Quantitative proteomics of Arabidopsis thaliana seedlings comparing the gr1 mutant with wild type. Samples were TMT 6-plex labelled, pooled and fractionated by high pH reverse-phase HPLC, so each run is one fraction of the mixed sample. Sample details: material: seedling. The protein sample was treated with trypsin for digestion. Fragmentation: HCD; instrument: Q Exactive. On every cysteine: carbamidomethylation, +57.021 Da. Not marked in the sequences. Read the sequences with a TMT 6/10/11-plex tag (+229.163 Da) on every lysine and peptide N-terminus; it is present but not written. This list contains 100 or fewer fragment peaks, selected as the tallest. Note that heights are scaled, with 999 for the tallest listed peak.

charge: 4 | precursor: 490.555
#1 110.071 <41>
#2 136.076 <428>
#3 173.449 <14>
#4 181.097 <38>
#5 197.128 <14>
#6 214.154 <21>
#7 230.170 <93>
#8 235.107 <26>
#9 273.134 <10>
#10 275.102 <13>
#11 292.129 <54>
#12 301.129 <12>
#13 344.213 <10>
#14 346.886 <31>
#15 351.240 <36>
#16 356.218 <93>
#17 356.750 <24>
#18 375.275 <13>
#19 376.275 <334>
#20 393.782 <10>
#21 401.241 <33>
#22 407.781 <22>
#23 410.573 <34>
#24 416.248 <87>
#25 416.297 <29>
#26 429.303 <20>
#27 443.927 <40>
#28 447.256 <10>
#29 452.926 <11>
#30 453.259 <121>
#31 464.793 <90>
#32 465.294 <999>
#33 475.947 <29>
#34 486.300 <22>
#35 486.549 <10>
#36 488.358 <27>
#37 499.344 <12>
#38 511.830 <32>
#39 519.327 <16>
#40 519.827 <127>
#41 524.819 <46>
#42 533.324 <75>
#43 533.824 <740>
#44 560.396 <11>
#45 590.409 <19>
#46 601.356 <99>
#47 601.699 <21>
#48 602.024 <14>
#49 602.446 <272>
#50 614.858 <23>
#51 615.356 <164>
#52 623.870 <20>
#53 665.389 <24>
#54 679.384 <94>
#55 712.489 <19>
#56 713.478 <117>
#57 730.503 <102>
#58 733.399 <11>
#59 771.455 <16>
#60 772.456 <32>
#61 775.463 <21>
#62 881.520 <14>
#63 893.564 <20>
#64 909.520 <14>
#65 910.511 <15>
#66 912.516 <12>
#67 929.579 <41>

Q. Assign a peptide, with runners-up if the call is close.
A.
#1 NKLDHYQILK, 99%

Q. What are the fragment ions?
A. H immonium (110.071); Y immonium (136.076); intact tag (230.170); int(HY-CO) (273.134); int(YQ) (292.129); int(HY) (301.129); b1 (344.213); b2(2+) (351.240); b5(3+) (356.218); y1 (376.275); b3(2+) (407.781); b6(3+) (410.573); b7(3+) (453.259); b4(2+) (465.294); parent-NH3(4+) (486.300); parent-NH3(4+) iso1 (486.549); b5-H2O(2+) (524.819); b5(2+) (533.824); y3 (602.446); b6(2+) (615.356); b7(2+) (679.384); y4-H2O (712.489); y4-NH3 (713.478); y4 (730.503); y5 (893.564); b4 (929.579)

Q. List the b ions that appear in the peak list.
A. b1, b2, b3, b4, b5, b6 and b7.

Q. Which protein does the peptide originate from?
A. Large ribosomal subunit protein uL23z (RPL23AA, Q8LD46), residues 67 to 76 (not unique: other genes encoding it, 3).

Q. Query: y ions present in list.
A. y1, y3, y4 and y5.